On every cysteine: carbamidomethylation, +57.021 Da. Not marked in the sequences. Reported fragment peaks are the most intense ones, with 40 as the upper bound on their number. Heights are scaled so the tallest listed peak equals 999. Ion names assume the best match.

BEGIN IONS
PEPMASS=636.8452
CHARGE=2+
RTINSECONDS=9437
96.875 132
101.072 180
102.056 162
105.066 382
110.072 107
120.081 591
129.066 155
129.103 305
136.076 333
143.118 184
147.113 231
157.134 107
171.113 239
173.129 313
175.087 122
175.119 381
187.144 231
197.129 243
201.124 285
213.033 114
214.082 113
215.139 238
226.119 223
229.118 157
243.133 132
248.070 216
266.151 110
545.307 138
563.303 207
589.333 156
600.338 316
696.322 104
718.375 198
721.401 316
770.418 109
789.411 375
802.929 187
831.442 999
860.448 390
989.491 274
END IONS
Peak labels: [(102.06, "imm. E"), (143.12, "a2"), (171.11, "b2"), (175.12, "y1"), (589.33, "y5"), (718.38, "y6"), (789.41, "y7"), (860.45, "y8"), (989.49, "y9")]
Plausible peptides:
1) LGLEAAESIVDR (confident, 99%)
Modified residues: none
Chemical formula: C54H93N15O20
Monoisotopic mass: 1271.6721 Da
Error: +2.9 ppm
Matched intensity: 24%
Residues whose order the peaks leave open: L1-G2, S8-D11

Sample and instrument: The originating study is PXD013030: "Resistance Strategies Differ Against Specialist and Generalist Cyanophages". Recorded for this sample: organism: Synechococcus; treatment: cyanophage infection. The proteins underwent trypsin digestion. Which instrument and fragmentation? Q Exactive and HCD.